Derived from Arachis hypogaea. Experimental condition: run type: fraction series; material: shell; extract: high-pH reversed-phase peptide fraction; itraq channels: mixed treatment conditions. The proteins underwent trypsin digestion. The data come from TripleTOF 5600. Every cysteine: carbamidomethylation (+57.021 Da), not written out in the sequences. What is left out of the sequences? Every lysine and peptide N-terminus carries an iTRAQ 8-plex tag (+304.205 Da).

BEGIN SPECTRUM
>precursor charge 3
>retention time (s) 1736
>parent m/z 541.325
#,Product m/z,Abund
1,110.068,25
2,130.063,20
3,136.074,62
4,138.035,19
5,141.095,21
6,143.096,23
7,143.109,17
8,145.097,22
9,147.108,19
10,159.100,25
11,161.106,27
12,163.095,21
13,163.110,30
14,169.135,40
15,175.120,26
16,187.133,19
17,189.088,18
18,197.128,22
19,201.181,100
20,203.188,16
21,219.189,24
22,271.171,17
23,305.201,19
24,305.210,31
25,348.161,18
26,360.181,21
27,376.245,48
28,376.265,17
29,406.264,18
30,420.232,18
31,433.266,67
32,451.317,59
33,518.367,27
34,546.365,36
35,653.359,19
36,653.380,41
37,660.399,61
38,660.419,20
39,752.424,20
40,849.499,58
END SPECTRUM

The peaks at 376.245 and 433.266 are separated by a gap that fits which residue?
Measured gap 57.021 versus residue mass 57.021: a match to glycine (G).

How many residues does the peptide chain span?
It contains 12 residues.

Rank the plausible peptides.
AGLNLPVYTTIR 99%

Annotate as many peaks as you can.
175.120: y1 | 653.359: y5 | 752.424: y6 | 849.499: y7 | 376.245: b1 | 433.266: b2 | 546.365: b3 | 660.399: b4 | 518.367: a3 | 136.074: imm Y | 305.210: tag ion

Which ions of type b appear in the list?
b1, b2, b3 and b4.

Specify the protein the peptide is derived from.
DRBM domain-containing protein (Ahy_A06g027461, A0A445CNR2), residues 235 to 246 (shared; other genes: 1).

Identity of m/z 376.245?
m/z 376.245 is b1: the first residue (A), charge 1+.

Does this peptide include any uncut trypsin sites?
There are none.